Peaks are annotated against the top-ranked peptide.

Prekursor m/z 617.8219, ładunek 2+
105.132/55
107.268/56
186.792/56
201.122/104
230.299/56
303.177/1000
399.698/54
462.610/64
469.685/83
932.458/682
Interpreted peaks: {"y2": 303.177, "b8": 932.458}
Likeliest peptide: FRSPVVMDQR, uncertain, 60% or something unlisted, uncertain, 40%

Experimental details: The sample was prepared from Nitrososphaera viennensis EN76. Sample details: strain: EN76; material: cells; treatment: copper limitation (TETA chelator); time: 13 days; extract: TRIzol protein extract. The protease here was trypsin. For these measurements the instrument was Q Exactive Plus. These are deconvoluted peaks, so an ion of higher charge, the precursor included, can appear at its 1+ m/z.